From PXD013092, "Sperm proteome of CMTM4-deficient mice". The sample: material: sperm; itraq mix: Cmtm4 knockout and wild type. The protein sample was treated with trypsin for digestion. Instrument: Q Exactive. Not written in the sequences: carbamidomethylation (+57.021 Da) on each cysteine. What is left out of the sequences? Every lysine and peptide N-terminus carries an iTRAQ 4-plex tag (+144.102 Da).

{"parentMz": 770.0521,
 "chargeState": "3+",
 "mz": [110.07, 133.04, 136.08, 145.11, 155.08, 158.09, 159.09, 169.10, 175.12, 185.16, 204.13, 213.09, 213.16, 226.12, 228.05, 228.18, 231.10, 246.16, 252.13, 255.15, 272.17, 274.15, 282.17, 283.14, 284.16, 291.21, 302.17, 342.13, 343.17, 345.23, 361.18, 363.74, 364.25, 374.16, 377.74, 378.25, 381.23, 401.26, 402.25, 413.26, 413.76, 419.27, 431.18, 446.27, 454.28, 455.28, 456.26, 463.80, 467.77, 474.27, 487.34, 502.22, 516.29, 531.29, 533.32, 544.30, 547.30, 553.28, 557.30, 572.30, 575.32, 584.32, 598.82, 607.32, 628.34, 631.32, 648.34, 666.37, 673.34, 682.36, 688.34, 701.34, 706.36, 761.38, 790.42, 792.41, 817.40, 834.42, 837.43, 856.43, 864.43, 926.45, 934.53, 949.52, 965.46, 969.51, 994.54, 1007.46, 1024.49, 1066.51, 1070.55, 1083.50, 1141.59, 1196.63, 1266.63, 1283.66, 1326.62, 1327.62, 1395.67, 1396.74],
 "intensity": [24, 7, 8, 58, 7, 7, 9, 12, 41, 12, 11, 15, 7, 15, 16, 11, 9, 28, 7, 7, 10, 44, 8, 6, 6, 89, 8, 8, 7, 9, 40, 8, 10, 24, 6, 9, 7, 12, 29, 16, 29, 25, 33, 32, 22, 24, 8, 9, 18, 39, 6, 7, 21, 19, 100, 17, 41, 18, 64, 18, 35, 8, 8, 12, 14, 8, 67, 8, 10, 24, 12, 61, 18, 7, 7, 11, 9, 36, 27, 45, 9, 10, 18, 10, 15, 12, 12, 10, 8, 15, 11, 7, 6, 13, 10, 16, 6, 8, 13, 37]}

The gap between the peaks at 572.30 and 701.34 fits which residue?
For a gap of 129.04, the match is glutamate (E), with residue mass 129.04.

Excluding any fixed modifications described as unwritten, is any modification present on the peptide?
No reportable modification.

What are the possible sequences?
SGPWEPQSGPATLSSPANQPR [very strong, 99%]

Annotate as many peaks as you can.
y1 at 175.12 | y2 at 272.17 | y6 at 682.36 | y8 at 856.43 | y9 at 969.51 | y10 at 1070.55 | y11 at 1141.59 | y13^2+ at 648.34 | b4 at 572.30 | b5 at 701.34 | b7 at 926.45 | y1-NH3 at 158.09 | y2-NH3 at 255.15 | a4 at 544.30 | a5 at 673.34 | Imm-W at 159.09 | cleaved tag at 145.11

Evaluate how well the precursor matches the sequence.
The calculated m/z is 770.0528, so the error is -0.9 ppm.

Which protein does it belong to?
ER degradation-enhancing alpha-mannosidase-like protein 2 (Edem2, Q8BJT9), residues 523 to 543.

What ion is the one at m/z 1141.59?
m/z 1141.59 is labelled y11, which refers to the last 11 residues (ATLSSPANQPR), charge 1+.

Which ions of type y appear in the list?
y1, y2, y6, y8, y9, y10, y11 and y13.